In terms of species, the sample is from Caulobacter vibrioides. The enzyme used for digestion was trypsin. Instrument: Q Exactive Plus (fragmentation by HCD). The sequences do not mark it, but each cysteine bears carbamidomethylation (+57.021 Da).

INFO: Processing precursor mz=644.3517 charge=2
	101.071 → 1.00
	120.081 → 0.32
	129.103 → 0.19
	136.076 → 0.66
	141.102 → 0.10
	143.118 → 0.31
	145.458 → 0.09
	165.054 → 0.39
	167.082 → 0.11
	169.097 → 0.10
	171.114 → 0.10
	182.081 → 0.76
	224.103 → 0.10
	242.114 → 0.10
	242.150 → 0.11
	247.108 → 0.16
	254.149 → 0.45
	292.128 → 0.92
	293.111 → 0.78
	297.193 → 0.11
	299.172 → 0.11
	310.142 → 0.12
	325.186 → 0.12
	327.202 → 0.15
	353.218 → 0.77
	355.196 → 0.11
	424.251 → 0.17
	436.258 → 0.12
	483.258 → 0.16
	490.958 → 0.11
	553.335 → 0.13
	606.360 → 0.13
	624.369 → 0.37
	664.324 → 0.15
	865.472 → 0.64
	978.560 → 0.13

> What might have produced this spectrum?
APGVVSLPSGLQY, 99%

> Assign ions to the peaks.
101.071 -> immonium Q, 136.076 -> immonium Y, 141.102 -> a2, 143.118 -> GL-CO internal, 169.097 -> b2, 171.114 -> GL internal, 182.081 -> y1, 224.103 -> PSG-H2O internal, 242.114 -> PSG internal, 242.150 -> LQ internal, 254.149 -> PGV internal, 292.128 -> y2-H2O, 293.111 -> y2-NH3, 297.193 -> a4, 299.172 -> GLQ internal, 310.142 -> y2, 325.186 -> b4, 353.218 -> PGVV internal, 355.196 -> LPSG internal, 424.251 -> b5, 483.258 -> PSGLQ internal, 553.335 -> PGVVSL internal, 606.360 -> b7-H2O, 624.369 -> b7, 664.324 -> y6, 865.472 -> b10, 978.560 -> b11

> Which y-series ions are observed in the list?
y1, y2 and y6.

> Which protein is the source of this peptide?
Peptidyl-prolyl cis-trans isomerase (CCNA_02889, A0A0H3CBQ0), residues 52 to 64.

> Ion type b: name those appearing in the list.
b2, b4, b5, b7, b10 and b11.